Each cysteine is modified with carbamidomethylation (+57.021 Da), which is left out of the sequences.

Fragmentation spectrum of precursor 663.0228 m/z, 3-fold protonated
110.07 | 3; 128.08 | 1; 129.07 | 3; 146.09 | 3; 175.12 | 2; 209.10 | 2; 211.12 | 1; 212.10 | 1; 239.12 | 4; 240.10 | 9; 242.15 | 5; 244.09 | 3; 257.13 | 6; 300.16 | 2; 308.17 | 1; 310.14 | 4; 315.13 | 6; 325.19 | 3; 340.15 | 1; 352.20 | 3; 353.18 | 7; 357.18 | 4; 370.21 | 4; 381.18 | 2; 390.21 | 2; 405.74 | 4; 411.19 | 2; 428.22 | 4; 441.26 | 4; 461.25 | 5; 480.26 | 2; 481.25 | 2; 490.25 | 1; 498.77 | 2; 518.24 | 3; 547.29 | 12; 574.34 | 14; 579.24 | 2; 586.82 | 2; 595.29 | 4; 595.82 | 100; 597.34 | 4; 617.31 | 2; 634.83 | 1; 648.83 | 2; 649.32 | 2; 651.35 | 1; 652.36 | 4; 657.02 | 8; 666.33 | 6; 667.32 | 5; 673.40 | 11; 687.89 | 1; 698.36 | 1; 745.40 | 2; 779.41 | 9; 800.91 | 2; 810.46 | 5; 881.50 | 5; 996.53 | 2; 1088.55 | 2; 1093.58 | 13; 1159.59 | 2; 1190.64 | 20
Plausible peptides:
* QQLQDALPPDAHVLASQR: 0.99
Modified residues: none; Theoretical neutral mass: 1986.0283 Da; Mass error: +9.2 ppm; Bond coverage: 15 of 17; From protein: Patatin-like phospholipase domain-containing protein 5 (PNPLA5, Q7Z6Z6); Residues: 98-115; Species: Homo sapiens; Neutral mass: 1986.047 Da; Order not shown by the fragments: S16-Q17
Annotated peaks:
110.07: imm. H
175.12: y1
209.10: int(AH)
239.12: b2-18
240.10: b2-17
242.15: int(QL)
244.09: int(QD)
257.13: b2
300.16: int(DAL)
310.14: int(PPD)
315.13: int(QDA)
352.20: b3-18
353.18: b3-17
357.18: int(LQD)
370.21: b3
381.18: int(PPDA)
390.21: y3
405.74: y7^2+
428.22: int(LQDA)
441.26: y8^2+
461.25: y4
480.26: b4-18
481.25: b4-17
498.77: y9^2+
518.24: int(PPDAH)
547.29: y10^2+
574.34: y5
586.82: y11-18^2+
595.29: b5-18
595.82: y11^2+
617.31: int(PPDAHV)
648.83: b12-18^2+
649.32: b12-17^2+
652.36: y12^2+
657.02: prec-18^3+
666.33: b6-18
667.32: b6-17
673.40: y6
687.89: y13^2+
698.36: b13-18^2+
745.40: y14^2+
779.41: b7-18
800.91: y15-17^2+
810.46: y7
881.50: y8
996.53: y9
1088.55: b10-18
1093.58: y10
1159.59: b11-18
1190.64: y11

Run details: The sample is from Homo sapiens. Protease: trypsin. Fragmentation mode: HCD.